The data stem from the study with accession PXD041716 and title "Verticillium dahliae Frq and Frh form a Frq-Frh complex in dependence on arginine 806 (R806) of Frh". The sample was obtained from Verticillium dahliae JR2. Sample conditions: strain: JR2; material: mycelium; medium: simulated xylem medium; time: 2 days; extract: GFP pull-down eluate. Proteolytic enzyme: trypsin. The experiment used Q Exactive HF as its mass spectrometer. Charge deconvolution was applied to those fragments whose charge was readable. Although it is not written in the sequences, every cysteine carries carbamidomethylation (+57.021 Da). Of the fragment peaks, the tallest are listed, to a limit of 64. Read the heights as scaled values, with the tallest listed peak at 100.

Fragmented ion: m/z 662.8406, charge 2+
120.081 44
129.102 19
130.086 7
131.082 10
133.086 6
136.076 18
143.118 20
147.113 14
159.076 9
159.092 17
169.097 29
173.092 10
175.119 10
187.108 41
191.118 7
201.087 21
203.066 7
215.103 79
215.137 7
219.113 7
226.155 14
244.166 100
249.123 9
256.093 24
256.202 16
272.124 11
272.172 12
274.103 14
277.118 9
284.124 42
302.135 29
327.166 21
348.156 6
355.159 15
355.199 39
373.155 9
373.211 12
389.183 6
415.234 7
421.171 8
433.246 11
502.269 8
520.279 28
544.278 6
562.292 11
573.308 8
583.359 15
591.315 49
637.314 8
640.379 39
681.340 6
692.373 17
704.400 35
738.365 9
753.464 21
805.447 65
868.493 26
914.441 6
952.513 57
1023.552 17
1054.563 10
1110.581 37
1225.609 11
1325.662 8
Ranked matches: {"VDSAFTLAFEPK": "99%"}
Modified residues: none | Calculated mass: 1323.6711 Da | Error: -3.3 ppm | Explained intensity: 69% | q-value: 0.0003 | Protein match: Methionine aminopeptidase 2 (BJF96_g3841, A0A2J8ELI3) | Species: Verticillium dahliae | Measured neutral mass: 1323.667 Da | Specificity: one end was not made by the enzyme
Peak labels:
mz,ion
244.166,y2+
215.103,b2+
805.447,y7+
952.513,y8+
591.315,y5+
120.081,immonium F
284.124,b3-H2O+
187.108,a2+
355.199,y3-H2O+
1110.581,y10+
704.400,y6+
302.135,b3+
520.279,y4+
256.093,internal DSA-H2O
129.102,y1-H2O+
1023.552,y9+
355.159,b4-H2O+
147.113,y1+
274.103,internal DSA
226.155,y2-H2O+
373.211,y3+
433.246,internal AFTL
1225.609,y11+
131.082,internal SA-CO
249.123,internal FT
277.118,internal FE
159.076,internal SA
421.171,internal DSAF
573.308,y5-H2O+
502.269,y4-H2O+
219.113,internal AF
130.086,y1-NH3+
215.137,internal TL
203.066,internal DS
191.118,internal AF-CO
348.156,internal AFE